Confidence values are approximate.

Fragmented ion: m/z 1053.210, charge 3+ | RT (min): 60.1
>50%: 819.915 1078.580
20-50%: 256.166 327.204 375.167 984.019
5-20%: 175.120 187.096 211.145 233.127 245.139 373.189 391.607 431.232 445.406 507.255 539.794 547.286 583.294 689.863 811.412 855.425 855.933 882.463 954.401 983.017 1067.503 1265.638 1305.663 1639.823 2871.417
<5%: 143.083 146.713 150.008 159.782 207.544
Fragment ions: 143.083: internal-AA, 175.120: y1, 256.166: internal-AAL, 327.204: internal-AALA, 375.167: internal-PYN, 539.794: y9²⁺, 583.294: y5, 689.863: y11²⁺, 811.412: y13-NH3²⁺, 819.915: y13²⁺, 855.425: y14²⁺, 855.933: y14²⁺ M+1, 882.463: y7, 983.017: y17²⁺, 1078.580: y9
Likeliest peptide: [Carbamyl]-M[Oxidation]EALTRYLRAALAPYNWPVWLGVHDR
Estimated probability: 90%
Elemental formula: C145H217N41O37S
Theoretical neutral mass: 3156.6080 Da
Protein: C-type lectin domain family 11 member A (CLEC11A, Q9Y240)
Location: 220-245
Measured neutral mass: 3156.608 Da
Residues whose order the peaks leave open: M1-R9, A10-L12, P14-Y15, N16-W17, P18-V19, W20-L21, G22-D25

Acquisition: Species of origin: Homo sapiens. For these spectra the fragmentation method was HCD.